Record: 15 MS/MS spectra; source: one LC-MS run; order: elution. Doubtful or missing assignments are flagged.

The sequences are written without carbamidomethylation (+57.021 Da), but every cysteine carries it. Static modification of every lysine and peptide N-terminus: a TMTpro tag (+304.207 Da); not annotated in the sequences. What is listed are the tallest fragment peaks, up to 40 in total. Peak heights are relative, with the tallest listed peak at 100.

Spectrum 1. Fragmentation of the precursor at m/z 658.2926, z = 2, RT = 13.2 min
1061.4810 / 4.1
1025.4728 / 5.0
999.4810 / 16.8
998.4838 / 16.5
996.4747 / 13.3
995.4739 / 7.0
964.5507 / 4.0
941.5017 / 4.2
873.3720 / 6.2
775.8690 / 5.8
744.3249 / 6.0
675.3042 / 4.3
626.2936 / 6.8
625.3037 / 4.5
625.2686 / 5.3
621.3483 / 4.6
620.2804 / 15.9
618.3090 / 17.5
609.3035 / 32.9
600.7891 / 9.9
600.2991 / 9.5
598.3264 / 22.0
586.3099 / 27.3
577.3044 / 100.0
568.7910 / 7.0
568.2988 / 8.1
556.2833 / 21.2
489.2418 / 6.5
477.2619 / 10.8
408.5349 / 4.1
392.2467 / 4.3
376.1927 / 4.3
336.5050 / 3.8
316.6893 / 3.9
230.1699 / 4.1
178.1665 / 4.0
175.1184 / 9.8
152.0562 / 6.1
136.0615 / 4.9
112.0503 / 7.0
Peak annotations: 175.1184 = y1 | 376.1927 = y3 | 392.2467 = b1 | 556.2833 = y5-CH4SO | 598.3264 = b3-H3PO4 | 609.3035 = precursor-H3PO4 2+ | 620.2804 = y5 | 626.2936 = precursor-CH4SO 2+
Top candidate: SHS[Phospho]PM[Oxidation]SNR - confident
Formula: C43[13C]7H84N15[15N]2O20PS | Bonds covered: 4 of 7

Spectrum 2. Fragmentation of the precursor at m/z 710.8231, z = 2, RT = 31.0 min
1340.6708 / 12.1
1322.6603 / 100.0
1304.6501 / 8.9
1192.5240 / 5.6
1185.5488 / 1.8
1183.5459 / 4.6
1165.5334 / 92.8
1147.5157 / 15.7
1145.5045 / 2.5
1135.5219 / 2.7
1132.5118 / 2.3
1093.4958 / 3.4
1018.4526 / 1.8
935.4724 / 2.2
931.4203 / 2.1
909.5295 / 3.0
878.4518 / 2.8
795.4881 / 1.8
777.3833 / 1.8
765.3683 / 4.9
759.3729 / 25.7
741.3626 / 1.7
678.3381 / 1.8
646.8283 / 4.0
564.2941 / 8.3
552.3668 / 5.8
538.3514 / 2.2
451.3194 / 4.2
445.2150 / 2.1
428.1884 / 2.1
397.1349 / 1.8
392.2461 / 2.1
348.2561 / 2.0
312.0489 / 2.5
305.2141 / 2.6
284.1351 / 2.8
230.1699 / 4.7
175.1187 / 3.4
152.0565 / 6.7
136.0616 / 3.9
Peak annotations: 175.1187 = y1 | 305.2141 = intact tag | 392.2461 = b1 | 445.2150 = y5-H3PO4 | 564.2941 = b3 | 678.3381 = b5 | 759.3729 = y9-H3PO4 | 765.3683 = b6 | 878.4518 = b7 | 931.4203 = y11-H3PO4 | 935.4724 = b8
Top candidate: SGDGGSLGS[Phospho]GSR - possible; SGDGGSLGSGS[Phospho]R - possible
The fragments leave the site open.

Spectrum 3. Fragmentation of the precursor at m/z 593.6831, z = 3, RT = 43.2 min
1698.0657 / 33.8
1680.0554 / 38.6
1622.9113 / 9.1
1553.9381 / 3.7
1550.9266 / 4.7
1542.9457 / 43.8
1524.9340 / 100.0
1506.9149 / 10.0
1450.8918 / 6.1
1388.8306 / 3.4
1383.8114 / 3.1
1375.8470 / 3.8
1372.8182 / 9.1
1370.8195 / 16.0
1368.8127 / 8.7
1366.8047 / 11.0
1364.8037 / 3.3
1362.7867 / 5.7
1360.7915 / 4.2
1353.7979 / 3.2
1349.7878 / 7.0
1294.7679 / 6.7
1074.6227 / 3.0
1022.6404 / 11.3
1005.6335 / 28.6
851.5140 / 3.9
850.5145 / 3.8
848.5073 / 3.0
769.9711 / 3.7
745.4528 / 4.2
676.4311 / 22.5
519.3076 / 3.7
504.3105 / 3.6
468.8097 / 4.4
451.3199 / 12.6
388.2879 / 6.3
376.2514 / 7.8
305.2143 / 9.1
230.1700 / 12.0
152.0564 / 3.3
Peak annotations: 305.2143 = intact tag | 376.2514 = b1 | 451.3199 = y1 | 468.8097 = b3 2+ | 504.3105 = b2 | 676.4311 = y3 | 745.4528 = y4-H3PO4 | 1005.6335 = b4-H3PO4
Top candidate: AQKS[Phospho]PQK - confident
Formula: C57[13C]21H135N14[15N]6O23P | Bonds covered: 5 of 6

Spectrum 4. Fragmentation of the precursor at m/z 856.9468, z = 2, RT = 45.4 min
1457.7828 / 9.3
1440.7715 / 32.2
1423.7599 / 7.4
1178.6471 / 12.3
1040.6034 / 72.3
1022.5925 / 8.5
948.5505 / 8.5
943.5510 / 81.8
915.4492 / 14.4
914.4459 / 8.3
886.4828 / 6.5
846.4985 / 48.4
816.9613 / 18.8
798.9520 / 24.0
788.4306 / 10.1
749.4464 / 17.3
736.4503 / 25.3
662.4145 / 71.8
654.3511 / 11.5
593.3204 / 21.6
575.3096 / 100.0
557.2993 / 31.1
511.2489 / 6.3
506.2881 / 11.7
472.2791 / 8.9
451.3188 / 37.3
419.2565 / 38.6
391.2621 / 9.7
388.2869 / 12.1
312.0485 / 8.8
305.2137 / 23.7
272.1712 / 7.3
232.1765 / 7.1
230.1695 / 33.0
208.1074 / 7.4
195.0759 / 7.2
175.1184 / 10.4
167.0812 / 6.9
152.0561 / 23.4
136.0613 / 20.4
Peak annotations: 305.2137 = intact tag | 391.2621 = a1 | 419.2565 = b1 | 451.3188 = y1 | 472.2791 = y6 2+ | 506.2881 = b2 | 575.3096 = b3-H3PO4 | 662.4145 = y3 | 749.4464 = y4 | 846.4985 = y5 | 943.5510 = y6 | 1022.5925 = y7-H2O | 1040.6034 = y7
Top candidate: NSS[Phospho]PPPSPNK - confident
Formula: C59[13C]14H120N15[15N]4O25P | Bonds covered: 8 of 9

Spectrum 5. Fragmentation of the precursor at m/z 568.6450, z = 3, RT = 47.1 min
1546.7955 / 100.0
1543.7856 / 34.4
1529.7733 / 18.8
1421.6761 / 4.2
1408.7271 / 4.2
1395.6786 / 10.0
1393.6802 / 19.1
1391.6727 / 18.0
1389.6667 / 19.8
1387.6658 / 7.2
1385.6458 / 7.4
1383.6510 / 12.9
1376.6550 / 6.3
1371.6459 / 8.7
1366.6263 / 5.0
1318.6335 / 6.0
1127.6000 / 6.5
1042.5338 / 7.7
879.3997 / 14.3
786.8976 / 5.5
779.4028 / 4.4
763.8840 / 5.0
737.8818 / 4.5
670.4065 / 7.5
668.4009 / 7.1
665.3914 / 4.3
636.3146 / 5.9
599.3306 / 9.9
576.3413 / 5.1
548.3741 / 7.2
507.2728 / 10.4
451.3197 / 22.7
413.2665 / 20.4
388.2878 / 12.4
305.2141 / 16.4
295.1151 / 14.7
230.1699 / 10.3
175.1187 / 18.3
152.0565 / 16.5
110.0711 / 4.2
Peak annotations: 175.1187 = y1 | 305.2141 = intact tag | 413.2665 = y4 2+ | 507.2728 = b2 | 599.3306 = y7 2+ | 636.3146 = b3 | 879.3997 = b5
Top candidate: SDEQDAFKR - confident
Formula: C61[13C]14H120N16[15N]4O24 | Bonds covered: 4 of 8

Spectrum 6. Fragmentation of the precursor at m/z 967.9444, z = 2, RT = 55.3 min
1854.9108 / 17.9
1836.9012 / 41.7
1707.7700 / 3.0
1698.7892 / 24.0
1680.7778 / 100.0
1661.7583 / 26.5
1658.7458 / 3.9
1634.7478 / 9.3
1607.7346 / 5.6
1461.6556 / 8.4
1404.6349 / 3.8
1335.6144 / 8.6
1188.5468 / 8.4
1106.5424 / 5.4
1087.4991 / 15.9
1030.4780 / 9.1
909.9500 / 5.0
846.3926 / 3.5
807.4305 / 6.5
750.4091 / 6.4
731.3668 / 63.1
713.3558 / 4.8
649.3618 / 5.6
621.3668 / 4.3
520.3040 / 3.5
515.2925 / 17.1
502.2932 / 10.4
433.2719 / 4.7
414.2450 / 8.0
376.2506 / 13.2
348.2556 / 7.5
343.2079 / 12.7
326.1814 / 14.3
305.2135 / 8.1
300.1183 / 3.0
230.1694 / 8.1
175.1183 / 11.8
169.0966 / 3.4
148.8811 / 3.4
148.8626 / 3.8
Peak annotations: 169.0966 = int(AP) | 175.1183 = y1 | 300.1183 = int(PSD) | 305.2135 = intact tag | 326.1814 = y3-NH3 | 343.2079 = y3 | 348.2556 = a1 | 376.2506 = b1 | 414.2450 = y4 | 433.2719 = b2 | 502.2932 = b3-H3PO4 | 515.2925 = y5 | 649.3618 = b4-H3PO4 | 713.3558 = y7-H2O | 731.3668 = y7 | 750.4091 = b5-H3PO4 | 807.4305 = b6-H3PO4 | 846.3926 = y8 | 1030.4780 = y10 | 1087.4991 = y11 | 1106.5424 = b9-H3PO4 | 1188.5468 = y12 | 1335.6144 = y13 | 1404.6349 = y14-H3PO4 | 1461.6556 = y15-H3PO4
Top candidate: AGS[Phospho]FTGPSDSETAPAR - confident
Formula: C72[13C]7H125N20[15N]2O32P | Bonds covered: 12 of 15

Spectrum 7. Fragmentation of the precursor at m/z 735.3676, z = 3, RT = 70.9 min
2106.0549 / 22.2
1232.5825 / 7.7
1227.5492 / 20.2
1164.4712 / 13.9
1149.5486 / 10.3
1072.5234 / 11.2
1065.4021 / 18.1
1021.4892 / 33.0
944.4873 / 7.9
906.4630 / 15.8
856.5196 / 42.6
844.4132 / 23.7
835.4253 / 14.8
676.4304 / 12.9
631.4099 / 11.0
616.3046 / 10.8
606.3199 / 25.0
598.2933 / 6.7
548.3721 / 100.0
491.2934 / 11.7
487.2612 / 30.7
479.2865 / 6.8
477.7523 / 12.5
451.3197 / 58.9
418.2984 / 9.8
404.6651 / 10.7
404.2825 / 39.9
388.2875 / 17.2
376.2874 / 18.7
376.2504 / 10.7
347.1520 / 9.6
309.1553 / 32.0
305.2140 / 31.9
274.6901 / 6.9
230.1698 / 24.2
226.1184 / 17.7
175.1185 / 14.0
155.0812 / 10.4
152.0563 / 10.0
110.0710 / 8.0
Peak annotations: 155.0812 = int(PG) | 226.1184 = int(PGA) | 274.6901 = y2 2+ | 305.2140 = intact tag | 451.3197 = y1 | 477.7523 = y6 2+ | 479.2865 = y7-H3PO4 2+ | 491.2934 = b1 | 548.3721 = y2 | 606.3199 = b2 | 631.4099 = y3-H3PO4 | 835.4253 = b4 | 856.5196 = y6-H3PO4 | 906.4630 = b5 | 1021.4892 = b6 | 1149.5486 = b7 | 1232.5825 = b8-H2O
Top candidate: WDQTADQTPGAT[Phospho]PK - confident
Formula: C81[13C]14H149N20[15N]4O33P | Bonds covered: 9 of 13

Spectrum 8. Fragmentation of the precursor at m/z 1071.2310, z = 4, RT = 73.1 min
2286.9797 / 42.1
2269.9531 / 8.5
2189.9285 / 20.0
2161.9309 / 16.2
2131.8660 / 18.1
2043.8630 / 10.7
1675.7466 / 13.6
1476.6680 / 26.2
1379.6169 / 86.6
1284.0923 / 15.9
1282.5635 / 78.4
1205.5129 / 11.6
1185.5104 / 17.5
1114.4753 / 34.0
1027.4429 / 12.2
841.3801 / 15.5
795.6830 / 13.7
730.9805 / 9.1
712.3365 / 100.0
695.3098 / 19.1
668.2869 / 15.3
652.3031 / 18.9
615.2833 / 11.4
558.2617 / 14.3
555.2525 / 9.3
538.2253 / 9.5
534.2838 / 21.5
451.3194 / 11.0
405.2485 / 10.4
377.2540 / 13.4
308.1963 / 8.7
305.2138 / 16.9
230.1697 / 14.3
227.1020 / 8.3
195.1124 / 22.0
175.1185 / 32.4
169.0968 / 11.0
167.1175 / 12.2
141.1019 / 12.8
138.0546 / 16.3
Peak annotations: 141.1019 = int(PA-CO) | 167.1175 = int(PP-CO) | 169.0968 = int(PA) | 175.1185 = y1 | 195.1124 = int(PP) | 227.1020 = int(EP) | 305.2138 = intact tag | 308.1963 = int(PPL) | 405.2485 = int(PPPL) | 534.2838 = b2 | 558.2617 = y6 | 615.2833 = y7 | 695.3098 = y8-NH3 | 712.3365 = y8 | 841.3801 = y9 | 1027.4429 = y11 | 1114.4753 = y12 | 1185.5104 = y13 | 1282.5635 = y14 | 1379.6169 = y15 | 1476.6680 = y16 | 1675.7466 = b11-H3PO4
Top candidate: NDS[Phospho]EEEERERDEEQEPPPLLPPPASGEEPGPGGGDR - probable
Formula: C168[13C]7H271N48[15N]2O73P | Bonds covered: 12 of 35

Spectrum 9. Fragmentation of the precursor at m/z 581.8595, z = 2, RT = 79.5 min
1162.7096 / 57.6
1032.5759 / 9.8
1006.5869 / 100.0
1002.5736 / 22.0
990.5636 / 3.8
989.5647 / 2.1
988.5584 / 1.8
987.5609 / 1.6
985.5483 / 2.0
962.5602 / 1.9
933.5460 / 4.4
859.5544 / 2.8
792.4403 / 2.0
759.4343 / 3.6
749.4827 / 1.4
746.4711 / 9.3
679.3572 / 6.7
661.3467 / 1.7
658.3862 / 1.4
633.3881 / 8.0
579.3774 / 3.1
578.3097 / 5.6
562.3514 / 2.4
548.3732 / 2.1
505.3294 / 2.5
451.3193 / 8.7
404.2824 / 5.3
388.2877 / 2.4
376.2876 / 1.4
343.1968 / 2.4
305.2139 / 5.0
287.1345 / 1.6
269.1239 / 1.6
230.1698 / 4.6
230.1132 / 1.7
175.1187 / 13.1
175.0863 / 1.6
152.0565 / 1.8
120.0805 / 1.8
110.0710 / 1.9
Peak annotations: 175.1187 = y1 | 287.1345 = y2-NH3 | 305.2139 = intact tag | 376.2876 = a1 | 404.2824 = b1 | 505.3294 = b2 | 633.3881 = b3 | 658.3862 = y5 | 746.4711 = b4 | 759.4343 = y6 | 859.5544 = b5 | 1162.7096 = precursor
Top candidate: VTQLLER - confident
Formula: C45[13C]7H92N12[15N]2O15 | Bonds covered: 6 of 6

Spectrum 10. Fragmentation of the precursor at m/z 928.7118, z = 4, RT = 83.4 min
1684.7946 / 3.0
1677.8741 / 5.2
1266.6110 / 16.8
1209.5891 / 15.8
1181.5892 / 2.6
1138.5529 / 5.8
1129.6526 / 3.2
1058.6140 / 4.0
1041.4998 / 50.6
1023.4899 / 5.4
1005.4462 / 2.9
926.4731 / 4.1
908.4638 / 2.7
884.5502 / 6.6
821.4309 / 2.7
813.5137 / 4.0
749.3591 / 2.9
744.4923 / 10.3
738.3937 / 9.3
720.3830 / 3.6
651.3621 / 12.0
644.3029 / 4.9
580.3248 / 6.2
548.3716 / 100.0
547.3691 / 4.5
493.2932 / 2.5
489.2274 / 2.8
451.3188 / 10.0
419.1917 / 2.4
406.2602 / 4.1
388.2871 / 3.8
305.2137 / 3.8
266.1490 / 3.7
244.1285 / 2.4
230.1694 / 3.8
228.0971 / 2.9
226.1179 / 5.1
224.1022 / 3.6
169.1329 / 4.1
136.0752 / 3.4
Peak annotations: 136.0752 = Y immonium | 226.1179 = int(PAG) | 244.1285 = int(AAT) | 305.2137 = intact tag | 406.2602 = b1 | 419.1917 = int(PSYA) | 451.3188 = y1 | 493.2932 = b2 | 548.3716 = y2 | 580.3248 = b3 | 651.3621 = b4 | 720.3830 = b5-H2O | 738.3937 = b5 | 744.4923 = y4 | 813.5137 = y5-H3PO4 | 821.4309 = b6-H2O | 884.5502 = y6-H3PO4 | 908.4638 = b7-H2O | 926.4731 = b7 | 1023.4899 = b8-H2O | 1041.4998 = b8 | 1058.6140 = y8-H3PO4 | 1129.6526 = y9-H3PO4 | 1138.5529 = b9 | 1181.5892 = a10 | 1209.5891 = b10 | 1266.6110 = b11 | 1684.7946 = b15
Top candidate: TSSASTSDPAGPSYAAATLQASSAASSAS[Phospho]PVPK - confident
Formula: C142[13C]14H254N37[15N]4O60P | Bonds covered: 14 of 32

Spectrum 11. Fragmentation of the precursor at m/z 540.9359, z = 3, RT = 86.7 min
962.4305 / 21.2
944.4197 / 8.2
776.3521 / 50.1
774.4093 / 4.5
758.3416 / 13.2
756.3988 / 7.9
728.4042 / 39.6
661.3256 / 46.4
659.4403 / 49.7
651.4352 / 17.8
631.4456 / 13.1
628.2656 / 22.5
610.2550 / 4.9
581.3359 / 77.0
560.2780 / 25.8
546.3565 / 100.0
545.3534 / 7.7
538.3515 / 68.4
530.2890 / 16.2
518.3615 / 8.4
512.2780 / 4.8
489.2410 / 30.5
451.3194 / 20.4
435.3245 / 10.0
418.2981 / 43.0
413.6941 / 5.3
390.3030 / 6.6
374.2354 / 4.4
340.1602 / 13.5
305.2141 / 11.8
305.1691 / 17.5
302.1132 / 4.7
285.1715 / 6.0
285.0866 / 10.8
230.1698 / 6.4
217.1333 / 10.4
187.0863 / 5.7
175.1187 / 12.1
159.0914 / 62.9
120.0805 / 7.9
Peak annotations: 120.0805 = F immonium | 305.2141 = intact tag | 451.3194 = y1 | 538.3515 = y2 | 628.2656 = b3-H3PO4 | 651.4352 = y3
Top candidate: SS[Phospho]S[Phospho]PFLSK - possible; S[Phospho]SS[Phospho]PFLSK - unlikely; S[Phospho]S[Phospho]SPFLSK - unlikely
The fragments leave the site open.
Apparently also in the isolation window: LQIWDTAGQER [z=3] - 175.1187 = y1 | 489.2410 = y4 | 546.3565 = b2 | 560.2780 = y5 | 659.4403 = b3 | 661.3256 = y6 | 776.3521 = y7 | 962.4305 = y8

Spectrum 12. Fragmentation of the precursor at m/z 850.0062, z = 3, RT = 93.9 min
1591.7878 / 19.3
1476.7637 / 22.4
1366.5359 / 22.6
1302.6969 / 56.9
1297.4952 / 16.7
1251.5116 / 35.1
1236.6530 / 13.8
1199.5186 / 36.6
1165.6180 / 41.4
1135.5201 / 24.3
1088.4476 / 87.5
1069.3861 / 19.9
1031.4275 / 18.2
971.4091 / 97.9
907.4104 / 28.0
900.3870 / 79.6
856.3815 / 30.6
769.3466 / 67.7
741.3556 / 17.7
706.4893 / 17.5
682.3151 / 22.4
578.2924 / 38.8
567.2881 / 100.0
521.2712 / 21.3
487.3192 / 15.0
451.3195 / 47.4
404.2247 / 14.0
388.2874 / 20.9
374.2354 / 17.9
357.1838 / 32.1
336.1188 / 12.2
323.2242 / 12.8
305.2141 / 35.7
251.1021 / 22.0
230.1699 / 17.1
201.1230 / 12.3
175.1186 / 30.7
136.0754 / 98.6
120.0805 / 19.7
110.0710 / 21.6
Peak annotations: 136.0754 = Y immonium | 175.1186 = y1 | 305.2141 = intact tag | 336.1188 = int(GYD) | 404.2247 = y4 | 521.2712 = b2-H3PO4 | 567.2881 = y5 | 578.2924 = b3-H3PO4 | 682.3151 = y6 | 741.3556 = b4-H3PO4 | 769.3466 = y7 | 856.3815 = b5-H3PO4 | 900.3870 = y8 | 971.4091 = b6-H3PO4 | 1031.4275 = y9 | 1069.3861 = b6 | 1088.4476 = y10 | 1199.5186 = b8-H3PO4 | 1251.5116 = y11 | 1297.4952 = b8 | 1366.5359 = y12
Top candidate: S[Phospho]M[Oxidation]GYDDLDYGMMSDYGTAR - confident
Formula: C97[13C]7H156N23[15N]2O41PS3 | Bonds covered: 11 of 18

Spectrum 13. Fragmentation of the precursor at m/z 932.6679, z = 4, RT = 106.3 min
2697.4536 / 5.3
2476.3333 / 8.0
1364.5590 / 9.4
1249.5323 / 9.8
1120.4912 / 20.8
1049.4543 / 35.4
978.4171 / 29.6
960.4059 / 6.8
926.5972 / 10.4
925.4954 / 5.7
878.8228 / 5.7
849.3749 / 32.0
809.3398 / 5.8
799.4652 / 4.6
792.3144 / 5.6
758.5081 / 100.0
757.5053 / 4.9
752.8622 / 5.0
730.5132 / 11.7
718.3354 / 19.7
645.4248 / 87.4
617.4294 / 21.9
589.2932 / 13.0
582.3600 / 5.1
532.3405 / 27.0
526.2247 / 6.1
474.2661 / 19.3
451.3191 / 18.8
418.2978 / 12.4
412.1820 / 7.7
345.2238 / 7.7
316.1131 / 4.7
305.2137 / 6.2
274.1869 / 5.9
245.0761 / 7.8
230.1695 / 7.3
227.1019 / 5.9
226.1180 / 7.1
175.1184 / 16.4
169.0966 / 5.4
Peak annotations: 169.0966 = int(PA) | 175.1184 = y1 | 226.1180 = int(PAG) | 227.1019 = int(PE) | 245.0761 = int(DE) | 274.1869 = y2 | 305.2137 = intact tag | 316.1131 = int(DEA) | 345.2238 = y3 | 412.1820 = int(PAGGE) | 418.2978 = b1 | 474.2661 = y4 | 526.2247 = int(PAGGEN) | 532.3405 = b3 | 589.2932 = y5 | 617.4294 = a4 | 645.4248 = b4 | 718.3354 = y6 | 730.5132 = a5 | 758.5081 = b5 | 849.3749 = y7 | 926.5972 = b7 | 960.4059 = y8-H2O | 978.4171 = y8 | 1049.4543 = y9 | 1120.4912 = y10 | 1249.5323 = y11 | 1364.5590 = y12
Top candidate: LGGLLPAGGENGPEATDVS[Phospho]DEDEAAEMEDEAVR - likely; LGGLLPAGGENGPEAT[Phospho]DVSDEDEAAEMEDEAVR - unlikely
The fragments leave the site open.

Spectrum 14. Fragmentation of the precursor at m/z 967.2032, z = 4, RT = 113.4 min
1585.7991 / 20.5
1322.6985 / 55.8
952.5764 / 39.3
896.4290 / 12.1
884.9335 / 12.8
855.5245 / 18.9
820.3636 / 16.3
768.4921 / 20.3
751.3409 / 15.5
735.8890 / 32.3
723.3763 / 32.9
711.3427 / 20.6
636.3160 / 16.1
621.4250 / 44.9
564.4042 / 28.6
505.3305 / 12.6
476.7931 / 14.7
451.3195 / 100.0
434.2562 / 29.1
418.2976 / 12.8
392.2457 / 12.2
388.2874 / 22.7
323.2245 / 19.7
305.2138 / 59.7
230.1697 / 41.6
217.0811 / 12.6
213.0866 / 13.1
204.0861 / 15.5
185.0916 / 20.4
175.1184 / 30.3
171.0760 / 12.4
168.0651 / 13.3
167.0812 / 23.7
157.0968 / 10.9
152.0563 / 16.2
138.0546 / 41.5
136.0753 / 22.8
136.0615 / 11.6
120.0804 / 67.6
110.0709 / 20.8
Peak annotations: 120.0804 = F immonium | 157.0968 = int(PS-CO) | 167.0812 = int(PS-H2O) | 185.0916 = int(PS) | 217.0811 = int(DT) | 305.2138 = intact tag | 392.2457 = b1 | 451.3195 = y1 | 476.7931 = y6 2+ | 564.4042 = y2 | 621.4250 = y3 | 636.3160 = b3 | 711.3427 = b7 2+ | 735.8890 = b8-H3PO4 2+ | 751.3409 = b4 | 768.4921 = y4 | 820.3636 = b5-H3PO4 | 855.5245 = y5 | 952.5764 = y6 | 1585.7991 = b9-H3PO4
Top candidate: SEDDS[Phospho]AKFDSNEEDTAS[Phospho]VFAPSFGLK - possible; SEDDS[Phospho]AKFDS[Phospho]NEEDTASVFAPSFGLK - unlikely; SEDDS[Phospho]AKFDSNEEDT[Phospho]ASVFAPSFGLK - unlikely
The fragments leave the site open.

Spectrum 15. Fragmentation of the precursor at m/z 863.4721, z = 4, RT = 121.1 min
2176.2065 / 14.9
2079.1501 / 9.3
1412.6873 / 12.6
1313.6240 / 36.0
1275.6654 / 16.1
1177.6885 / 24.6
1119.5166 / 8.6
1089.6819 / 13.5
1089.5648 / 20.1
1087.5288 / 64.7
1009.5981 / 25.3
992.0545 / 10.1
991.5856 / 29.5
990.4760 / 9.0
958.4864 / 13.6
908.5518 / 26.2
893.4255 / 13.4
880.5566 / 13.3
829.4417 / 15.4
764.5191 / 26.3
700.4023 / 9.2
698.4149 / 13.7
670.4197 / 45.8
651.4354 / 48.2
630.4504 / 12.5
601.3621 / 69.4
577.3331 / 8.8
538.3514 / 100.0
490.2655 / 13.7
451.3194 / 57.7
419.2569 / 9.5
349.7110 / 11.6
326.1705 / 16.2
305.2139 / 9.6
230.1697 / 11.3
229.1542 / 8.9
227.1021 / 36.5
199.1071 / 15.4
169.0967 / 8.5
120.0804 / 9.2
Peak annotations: 169.0967 = int(PA) | 199.1071 = int(TP) | 227.1021 = int(EP) | 305.2139 = intact tag | 326.1705 = int(PEV) | 419.2569 = b1 | 451.3194 = y1 | 490.2655 = int(PPPPT) | 538.3514 = y2 | 577.3331 = int(PPLTPA) | 601.3621 = b3-H3PO4 | 651.4354 = y3 | 698.4149 = b4-H3PO4 | 764.5191 = y4 | 908.5518 = b6-H3PO4 | 1009.5981 = b7-H3PO4 | 1089.5648 = b7-H2O | 1089.6819 = y7 | 1177.6885 = b9-H3PO4 | 1275.6654 = b9 | 2079.1501 = y16 | 2176.2065 = y17
Top candidate: NLS[Phospho]PPLTPAPPPPTPLEEEPEVLLSK - probable
Formula: C143[13C]14H255N30[15N]4O49P | Bonds covered: 8 of 25

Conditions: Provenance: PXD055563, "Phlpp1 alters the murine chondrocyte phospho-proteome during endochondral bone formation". The analysed material came from Mus musculus. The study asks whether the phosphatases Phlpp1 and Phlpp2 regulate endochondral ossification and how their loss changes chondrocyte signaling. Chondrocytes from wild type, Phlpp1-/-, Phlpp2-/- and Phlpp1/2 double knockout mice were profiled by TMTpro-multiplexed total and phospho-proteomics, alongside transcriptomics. Sample details: material: chondrocytes; extract: phosphopeptide enriched (Fe-NTA); fraction: 08. Protease used: trypsin. What were the spectra measured on? Orbitrap Fusion Lumos.